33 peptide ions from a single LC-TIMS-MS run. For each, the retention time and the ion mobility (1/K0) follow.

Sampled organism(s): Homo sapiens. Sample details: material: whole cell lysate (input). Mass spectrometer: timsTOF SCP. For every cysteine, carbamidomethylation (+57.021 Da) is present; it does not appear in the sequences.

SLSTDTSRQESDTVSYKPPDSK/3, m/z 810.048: 19.1 min, 1/K0 1.043
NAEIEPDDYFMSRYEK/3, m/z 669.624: 36.3 min, 1/K0 0.928
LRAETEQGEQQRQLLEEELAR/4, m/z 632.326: 30.8 min, 1/K0 0.878
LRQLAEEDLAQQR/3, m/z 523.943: 21.9 min, 1/K0 0.803
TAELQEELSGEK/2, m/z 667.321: 24.5 min, 1/K0 0.955
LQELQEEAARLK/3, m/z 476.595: 26.7 min, 1/K0 0.765
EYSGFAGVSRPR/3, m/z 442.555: 21.1 min, 1/K0 0.784
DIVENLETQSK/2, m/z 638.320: 29.3 min, 1/K0 0.956
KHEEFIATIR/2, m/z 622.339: 21.6 min, 1/K0 0.925
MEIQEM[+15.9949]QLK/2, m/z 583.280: 22.6 min, 1/K0 0.901
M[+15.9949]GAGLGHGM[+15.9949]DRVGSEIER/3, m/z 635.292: 26.1 min, 1/K0 0.861
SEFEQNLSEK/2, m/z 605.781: 19.0 min, 1/K0 0.894
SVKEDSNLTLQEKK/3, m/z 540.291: 14.5 min, 1/K0 0.804
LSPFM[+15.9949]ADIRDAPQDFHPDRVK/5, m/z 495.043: 38.9 min, 1/K0 0.774
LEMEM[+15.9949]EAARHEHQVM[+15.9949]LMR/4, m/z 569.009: 30.8 min, 1/K0 0.879
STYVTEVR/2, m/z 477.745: 17.3 min, 1/K0 0.821
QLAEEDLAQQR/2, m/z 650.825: 20.2 min, 1/K0 0.937
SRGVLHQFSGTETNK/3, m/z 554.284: 16.0 min, 1/K0 0.807
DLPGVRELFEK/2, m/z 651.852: 41.8 min, 1/K0 0.962
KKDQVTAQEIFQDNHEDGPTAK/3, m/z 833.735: 23.0 min, 1/K0 0.958
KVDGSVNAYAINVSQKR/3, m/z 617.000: 22.5 min, 1/K0 0.919
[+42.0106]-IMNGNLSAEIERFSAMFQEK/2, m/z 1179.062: 48.3 min, 1/K0 1.263
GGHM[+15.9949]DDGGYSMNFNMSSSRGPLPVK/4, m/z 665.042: 35.3 min, 1/K0 0.939
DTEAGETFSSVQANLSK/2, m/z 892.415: 34.0 min, 1/K0 1.090
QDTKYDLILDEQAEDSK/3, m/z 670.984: 31.5 min, 1/K0 0.917
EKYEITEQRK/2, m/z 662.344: 12.0 min, 1/K0 0.932
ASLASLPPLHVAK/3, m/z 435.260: 35.6 min, 1/K0 0.746
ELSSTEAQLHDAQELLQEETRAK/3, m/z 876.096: 41.5 min, 1/K0 1.097
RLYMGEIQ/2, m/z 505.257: 27.6 min, 1/K0 0.803
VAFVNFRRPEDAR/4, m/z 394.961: 26.7 min, 1/K0 0.731
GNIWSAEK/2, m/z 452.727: 21.2 min, 1/K0 0.764
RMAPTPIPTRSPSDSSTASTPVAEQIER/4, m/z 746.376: 29.4 min, 1/K0 1.038
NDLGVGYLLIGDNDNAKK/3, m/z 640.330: 42.0 min, 1/K0 0.890